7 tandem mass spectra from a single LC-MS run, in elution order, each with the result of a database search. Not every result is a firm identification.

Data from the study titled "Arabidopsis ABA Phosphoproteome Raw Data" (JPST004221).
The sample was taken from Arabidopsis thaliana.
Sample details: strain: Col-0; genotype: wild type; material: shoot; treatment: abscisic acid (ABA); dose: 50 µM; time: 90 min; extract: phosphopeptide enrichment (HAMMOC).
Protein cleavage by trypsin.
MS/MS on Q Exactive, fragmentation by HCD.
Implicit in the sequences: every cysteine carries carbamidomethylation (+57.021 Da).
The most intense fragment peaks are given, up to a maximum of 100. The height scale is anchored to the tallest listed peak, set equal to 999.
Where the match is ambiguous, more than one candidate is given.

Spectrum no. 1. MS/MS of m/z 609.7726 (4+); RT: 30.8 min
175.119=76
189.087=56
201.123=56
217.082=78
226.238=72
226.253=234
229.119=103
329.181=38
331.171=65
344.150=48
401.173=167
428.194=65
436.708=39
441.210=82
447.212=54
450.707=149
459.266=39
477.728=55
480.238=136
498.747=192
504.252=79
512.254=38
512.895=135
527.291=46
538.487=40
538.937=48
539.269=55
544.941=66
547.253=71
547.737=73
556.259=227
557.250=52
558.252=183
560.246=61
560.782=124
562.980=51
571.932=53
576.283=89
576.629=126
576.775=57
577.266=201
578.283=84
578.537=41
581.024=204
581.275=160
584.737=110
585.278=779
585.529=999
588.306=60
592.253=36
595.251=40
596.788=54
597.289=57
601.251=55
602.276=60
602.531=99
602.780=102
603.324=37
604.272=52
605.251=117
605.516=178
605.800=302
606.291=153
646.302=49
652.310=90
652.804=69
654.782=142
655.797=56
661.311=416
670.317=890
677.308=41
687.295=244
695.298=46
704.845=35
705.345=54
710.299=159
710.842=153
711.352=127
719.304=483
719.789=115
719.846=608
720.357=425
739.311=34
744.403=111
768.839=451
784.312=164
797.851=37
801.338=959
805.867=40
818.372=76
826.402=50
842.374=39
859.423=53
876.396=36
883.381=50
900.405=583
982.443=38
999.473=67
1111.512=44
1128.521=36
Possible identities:
- KAENDENVVEVDHDGVEKS(+79.97)SR	uncertain
- KAENDENVVEVDHDGVEKSS(+79.97)R	uncertain
Too few site-determining ions to place the modification firmly.
Annotated peaks, assuming the first:
ion	m/z
y1	175.119
internal VE-CO	201.123
internal VE	229.119
b3	329.181
y3-H3PO4	331.171
b6++	344.150
b7++	401.173
b8++	450.707
y4-H3PO4	459.266
y9-H3PO4++	498.747
y13+++	512.895
y9++	547.737
b5	558.252
precursor-H3PO4++++	585.278
precursor-H3PO4++++ iso1	585.529
y5-H3PO4	588.306
y10++	605.251
precursor-NH3++++	605.516
y11-H3PO4++	605.800
y11++	654.782
y12-H3PO4++	670.317
b6	687.295
y12-H2O++	710.299
y12++	719.304
y13-H3PO4++	719.846
y7-H3PO4	744.403
y13++	768.839
b7-NH3	784.312
b14++	797.851
b7	801.338
y14++	818.372
y15-H3PO4++	826.402
y7	842.374
y8-H3PO4	859.423
b8-NH3	883.381
b8	900.405
b9-NH3	982.443
b9	999.473
b10	1128.521

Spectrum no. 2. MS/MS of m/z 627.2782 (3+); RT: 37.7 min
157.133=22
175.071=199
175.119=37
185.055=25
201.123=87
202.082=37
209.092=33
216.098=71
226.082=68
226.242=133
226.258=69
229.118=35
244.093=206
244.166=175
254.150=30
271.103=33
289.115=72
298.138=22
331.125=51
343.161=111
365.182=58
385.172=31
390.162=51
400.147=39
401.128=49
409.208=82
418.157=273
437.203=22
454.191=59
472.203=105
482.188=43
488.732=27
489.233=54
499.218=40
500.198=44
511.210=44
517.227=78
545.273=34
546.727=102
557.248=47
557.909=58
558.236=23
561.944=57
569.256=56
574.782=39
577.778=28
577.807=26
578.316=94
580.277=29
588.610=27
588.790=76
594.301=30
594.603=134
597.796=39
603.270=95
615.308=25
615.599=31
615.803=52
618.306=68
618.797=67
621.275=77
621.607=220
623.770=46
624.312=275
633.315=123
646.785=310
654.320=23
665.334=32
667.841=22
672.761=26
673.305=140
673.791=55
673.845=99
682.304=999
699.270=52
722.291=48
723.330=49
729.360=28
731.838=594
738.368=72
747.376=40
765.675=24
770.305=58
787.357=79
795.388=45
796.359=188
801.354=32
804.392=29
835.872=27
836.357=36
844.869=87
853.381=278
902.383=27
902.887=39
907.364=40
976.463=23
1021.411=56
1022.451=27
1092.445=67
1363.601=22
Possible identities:
- SSNEVASLANHASNSS(+79.97)PK	favoured
- SSNEVASLANHASNS(+79.97)SPK	outside chance
- SSNEVASLANHAS(+79.97)NSSPK	outside chance
Too few site-determining ions to place the modification firmly.
Annotated peaks, assuming the first:
ion	m/z
b2	175.071
internal SL	201.123
internal SN	202.082
internal NE-CO	216.098
internal NE-H2O	226.082
internal EV	229.118
internal NE	244.093
y2	244.166
b3-H2O	271.103
b3	289.115
internal SNE	331.125
internal NEV	343.161
a4	390.162
b4-H2O	400.147
b4-NH3	401.128
b4	418.157
y8++	454.191
a5	489.233
b5-H2O	499.218
b5-NH3	500.198
y9++	511.210
b5	517.227
y10++	546.727
y16+++	569.256
y12-H3PO4++	597.796
y11++	603.270
precursor-H2O+++	621.275
precursor-NH3+++	621.607
y13-H3PO4++	633.315
y12++	646.785
y13-H2O++	673.305
y13-NH3++	673.791
y13++	682.304
y6	699.270
y14-NH3++	723.330
y14++	731.838
y15-H3PO4++	747.376
y7	770.305
y15-H2O++	787.357
y15++	796.359
y16-H3PO4++	804.392
y16-NH3++	844.869
y16++	853.381
y8	907.364
y9	1021.411
y10	1092.445
y13	1363.601

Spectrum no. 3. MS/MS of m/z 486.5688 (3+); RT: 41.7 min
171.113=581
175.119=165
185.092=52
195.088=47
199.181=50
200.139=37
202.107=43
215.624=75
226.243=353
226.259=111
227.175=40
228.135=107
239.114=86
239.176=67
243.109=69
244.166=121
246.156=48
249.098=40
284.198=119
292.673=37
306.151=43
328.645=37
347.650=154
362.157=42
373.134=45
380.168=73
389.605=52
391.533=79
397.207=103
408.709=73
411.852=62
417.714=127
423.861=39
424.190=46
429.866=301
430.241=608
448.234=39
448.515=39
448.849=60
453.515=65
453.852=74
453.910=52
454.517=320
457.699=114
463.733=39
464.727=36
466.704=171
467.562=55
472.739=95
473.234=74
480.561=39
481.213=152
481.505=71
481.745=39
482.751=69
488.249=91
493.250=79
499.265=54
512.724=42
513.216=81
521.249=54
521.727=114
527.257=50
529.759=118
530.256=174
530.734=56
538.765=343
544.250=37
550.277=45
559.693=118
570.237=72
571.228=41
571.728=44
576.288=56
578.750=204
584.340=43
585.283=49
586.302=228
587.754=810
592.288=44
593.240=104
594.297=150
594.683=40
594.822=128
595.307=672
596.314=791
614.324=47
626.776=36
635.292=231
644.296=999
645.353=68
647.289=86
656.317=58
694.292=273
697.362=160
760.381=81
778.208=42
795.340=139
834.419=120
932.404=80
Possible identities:
- GLLNQHTPS(+79.97)PSAR	secure
Molecular formula: C58H97N20O22P | Calculated mass: 1456.6824 Da | Mass error: +1.5 ppm
Annotated peaks:
ion	m/z
b2	171.113
y1	175.119
internal PS	185.092
internal LL-CO	199.181
internal LN-CO	200.139
y4++	215.624
internal LL	227.175
internal LN	228.135
internal HT	239.114
internal NQ	243.109
y2	246.156
b3	284.198
y6++	347.650
internal NQH	380.168
y8-H3PO4++	417.714
y11+++	429.866
y4	430.241
precursor-H3PO4+++	453.910
y8-H2O++	457.699
y8++	466.704
y12+++	467.562
precursor-H2O+++	480.561
internal NQHT	481.213
y9-H3PO4++	481.745
internal LNQH	493.250
y5-H3PO4	499.265
y9-H2O++	521.727
y9++	530.734
y10-H3PO4++	538.765
y10-H2O++	578.750
y10++	587.754
y11-H3PO4++	595.307
y6-H3PO4	596.314
y11-H2O++	635.292
y11++	644.296
b6-H2O	645.353
y6	694.292
y7-H3PO4	697.362
y7	795.340
y8-H3PO4	834.419
y8	932.404

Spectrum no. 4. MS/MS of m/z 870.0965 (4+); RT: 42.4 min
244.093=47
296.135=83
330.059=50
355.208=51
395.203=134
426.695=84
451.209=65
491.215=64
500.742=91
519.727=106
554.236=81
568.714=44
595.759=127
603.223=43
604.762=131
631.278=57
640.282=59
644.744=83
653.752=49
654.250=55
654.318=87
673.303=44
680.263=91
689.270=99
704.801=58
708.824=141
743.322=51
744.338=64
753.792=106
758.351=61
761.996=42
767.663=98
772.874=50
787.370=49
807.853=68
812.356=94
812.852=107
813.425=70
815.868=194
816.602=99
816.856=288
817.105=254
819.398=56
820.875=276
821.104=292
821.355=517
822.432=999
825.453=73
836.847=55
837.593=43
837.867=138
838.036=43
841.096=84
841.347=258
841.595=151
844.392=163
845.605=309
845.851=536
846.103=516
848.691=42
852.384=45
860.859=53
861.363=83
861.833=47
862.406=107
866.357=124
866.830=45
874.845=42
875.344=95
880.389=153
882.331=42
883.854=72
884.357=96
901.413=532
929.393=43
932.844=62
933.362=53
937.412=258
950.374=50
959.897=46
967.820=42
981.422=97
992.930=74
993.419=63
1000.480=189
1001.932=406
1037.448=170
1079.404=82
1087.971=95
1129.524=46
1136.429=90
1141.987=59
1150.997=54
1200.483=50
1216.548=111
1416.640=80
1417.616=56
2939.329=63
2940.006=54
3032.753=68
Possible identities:
- ASHVSTAT(+79.97)DEGS(+79.97)TAENEDVAESEVGGGSSSNHAK	favoured
- ASHVS(+79.97)TATDEGS(+79.97)TAENEDVAESEVGGGSSSNHAK	outside chance
- ASHVST(+79.97)ATDEGS(+79.97)TAENEDVAESEVGGGSSSNHAK	outside chance
Too few site-determining ions to place the modification firmly.
Annotated peaks, assuming the first:
ion	m/z
b3	296.135
y3	355.208
b4	395.203
b9-H3PO4++	426.695
y10++	451.209
b10-H3PO4++	491.215
y11++	500.742
b11-H3PO4++	519.727
b11++	568.714
b12-H3PO4++	603.223
b13-H3PO4++	653.752
b13-H3PO4++ iso1	654.250
b7	654.318
y14++	673.303
b14-H3PO4++	689.270
y15++	708.824
b15-H3PO4++	753.792
y16++	758.351
y8	787.370
y17++	815.868
y9	844.392
precursor-H3PO4++++	845.605
precursor-H3PO4++++ iso1	845.851
precursor-H3PO4++++ iso2	846.103
b9-H3PO4	852.384
b17-H3PO4++	875.344
y18++	880.389
y10	901.413
b18-H3PO4++	932.844
y19++	937.412
b10-H3PO4	981.422
y20-H2O++	992.930
y20-NH3++	993.419
y11	1000.480
y20++	1001.932
y21++	1037.448
b10	1079.404
y22++	1087.971
y12	1129.524
b11	1136.429
y24-H3PO4++	1150.997
y13	1216.548
y15	1416.640

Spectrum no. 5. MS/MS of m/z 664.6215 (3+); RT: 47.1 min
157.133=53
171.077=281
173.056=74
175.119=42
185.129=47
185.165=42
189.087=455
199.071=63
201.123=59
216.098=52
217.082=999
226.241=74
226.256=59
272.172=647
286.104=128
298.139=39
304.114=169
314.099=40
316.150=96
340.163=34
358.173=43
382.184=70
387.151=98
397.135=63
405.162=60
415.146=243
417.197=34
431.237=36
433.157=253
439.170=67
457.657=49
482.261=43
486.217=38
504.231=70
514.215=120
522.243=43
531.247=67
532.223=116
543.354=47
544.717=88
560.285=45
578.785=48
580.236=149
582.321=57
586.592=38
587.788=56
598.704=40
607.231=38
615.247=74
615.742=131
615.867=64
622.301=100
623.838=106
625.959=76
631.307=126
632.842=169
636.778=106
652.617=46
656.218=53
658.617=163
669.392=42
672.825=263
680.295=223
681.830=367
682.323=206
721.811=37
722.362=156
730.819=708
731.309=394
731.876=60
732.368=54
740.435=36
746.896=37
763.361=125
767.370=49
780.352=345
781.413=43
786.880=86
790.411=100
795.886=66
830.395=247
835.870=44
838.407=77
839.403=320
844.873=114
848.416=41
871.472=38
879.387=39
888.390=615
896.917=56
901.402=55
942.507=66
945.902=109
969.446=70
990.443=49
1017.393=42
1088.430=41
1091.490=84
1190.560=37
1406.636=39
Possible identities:
- TDSEVTSLAASS(+79.97)PARS(+79.97)PR	probable
- TDSEVTSLAAS(+79.97)SPARS(+79.97)PR	outside chance
Too few site-determining ions to place the modification firmly.
Molecular formula: C74H128N24O36P2 | Calculated mass: 1990.8398 Da | Mass error: +1.4 ppm
Annotated peaks, assuming the first:
ion	m/z
internal LA-CO	157.133
y1	175.119
internal LA	185.129
a2	189.087
b2-H2O	199.071
internal VT	201.123
b2	217.082
y2	272.172
b3-H2O	286.104
y4++	298.139
b3	304.114
internal SEV	316.150
y6++	382.184
a4	405.162
b4-H2O	415.146
internal SEVT	417.197
b4	433.157
y3	439.170
a5	504.231
b5-H2O	514.215
y10-H3PO4++	531.247
b5	532.223
y9++	544.717
y10++	580.236
y11-H3PO4++	587.788
y12-H3PO4++	631.307
y11++	636.778
precursor-H2O+++	658.617
y12++	680.295
y13-H3PO4++	681.830
y13-H2O++	721.811
y13++	730.819
y6	763.361
y14++	780.352
y15-H3PO4++	795.886
y15-H2O++	835.870
y16-H3PO4++	839.403
y15++	844.873
y16-H2O++	879.387
y16++	888.390
y17-H3PO4++	896.917
y17++	945.902
y9-H3PO4	990.443
y8	1017.393
y9	1088.430

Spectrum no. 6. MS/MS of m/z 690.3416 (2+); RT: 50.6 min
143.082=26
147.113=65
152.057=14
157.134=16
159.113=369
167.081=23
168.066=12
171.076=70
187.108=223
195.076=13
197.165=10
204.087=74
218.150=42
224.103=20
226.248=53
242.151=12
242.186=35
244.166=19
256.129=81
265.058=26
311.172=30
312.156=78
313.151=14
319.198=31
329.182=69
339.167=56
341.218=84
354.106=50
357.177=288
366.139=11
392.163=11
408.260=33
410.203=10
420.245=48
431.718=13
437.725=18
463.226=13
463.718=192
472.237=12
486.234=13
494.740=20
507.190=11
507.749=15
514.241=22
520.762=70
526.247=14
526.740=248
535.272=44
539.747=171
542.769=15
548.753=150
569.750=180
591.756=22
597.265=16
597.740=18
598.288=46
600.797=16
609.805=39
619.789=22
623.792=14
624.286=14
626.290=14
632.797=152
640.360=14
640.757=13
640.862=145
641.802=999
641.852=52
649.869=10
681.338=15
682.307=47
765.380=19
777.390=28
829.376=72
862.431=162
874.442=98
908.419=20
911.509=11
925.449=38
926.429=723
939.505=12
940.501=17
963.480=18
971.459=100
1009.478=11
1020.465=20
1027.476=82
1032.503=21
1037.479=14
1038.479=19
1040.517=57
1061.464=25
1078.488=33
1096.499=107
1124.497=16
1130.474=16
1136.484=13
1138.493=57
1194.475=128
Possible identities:
- KIPS(+79.97)PPNSFNAK	probable
Molecular formula: C59H95N16O20P | Calculated mass: 1378.6646 Da | Mass error: +2.9 ppm
Annotated peaks:
ion	m/z
y1	147.113
y2	218.150
b2	242.186
b4-H3PO4	408.260
y8++	437.725
y9-H3PO4++	472.237
y10-H3PO4++	520.762
y10++	569.750
y11++	626.290
precursor-H2O++	681.338
y7	777.390
y8	874.442
y10-H3PO4	1040.517
y10	1138.493

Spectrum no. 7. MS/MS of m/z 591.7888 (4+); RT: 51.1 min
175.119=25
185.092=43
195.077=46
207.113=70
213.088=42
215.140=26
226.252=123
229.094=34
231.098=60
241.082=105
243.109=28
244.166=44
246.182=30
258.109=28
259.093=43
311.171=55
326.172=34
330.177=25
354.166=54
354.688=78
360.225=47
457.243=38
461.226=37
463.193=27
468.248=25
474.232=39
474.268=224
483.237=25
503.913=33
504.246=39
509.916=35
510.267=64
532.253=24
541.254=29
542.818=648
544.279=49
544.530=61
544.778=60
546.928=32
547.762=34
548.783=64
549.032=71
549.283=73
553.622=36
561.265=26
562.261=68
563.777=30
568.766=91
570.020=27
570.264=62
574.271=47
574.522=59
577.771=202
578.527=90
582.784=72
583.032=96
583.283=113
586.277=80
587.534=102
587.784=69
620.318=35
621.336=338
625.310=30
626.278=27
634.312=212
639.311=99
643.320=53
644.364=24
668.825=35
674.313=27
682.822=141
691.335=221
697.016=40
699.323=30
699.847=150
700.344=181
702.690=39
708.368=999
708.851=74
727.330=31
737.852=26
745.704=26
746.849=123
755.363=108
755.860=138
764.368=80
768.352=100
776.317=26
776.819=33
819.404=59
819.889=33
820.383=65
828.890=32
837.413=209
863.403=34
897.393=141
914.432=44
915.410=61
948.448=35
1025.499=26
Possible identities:
- EEIREEEKEINQESFNNVK	secure
Molecular formula: C99H158N28O39 | Calculated mass: 2363.1241 Da | Mass error: +0.8 ppm
Annotated peaks:
ion	m/z
internal NN	229.094
a2	231.098
b2-H2O	241.082
internal NQ	243.109
y2	246.182
internal QE	258.109
b2	259.093
y5++	311.171
b3-H2O	354.166
y6++	354.688
y3	360.225
y4-NH3	457.243
internal SFNN	463.193
y8-H2O++	474.232
y4	474.268
y8++	483.237
b12+++	509.916
b4-H2O	510.267
b9-H2O++	577.771
precursor-NH3++++	587.534
precursor-NH3++++ iso1	587.784
y5	621.336
b10-H2O++	634.312
b5-H2O	639.311
b10++	643.320
y6-NH3	691.335
b11++	700.344
y17+++	702.690
y6	708.368
y18+++	745.704
b12-H2O++	755.363
b12-NH3++	755.860
b12++	764.368
b6-H2O	768.352
y7-H2O	819.404
b13-H2O++	819.889
y7-NH3	820.383
b13++	828.890
y7	837.413
b14-H2O++	863.403
b7-H2O	897.393
b7	915.410
y8-NH3	948.448
b8-H2O	1025.499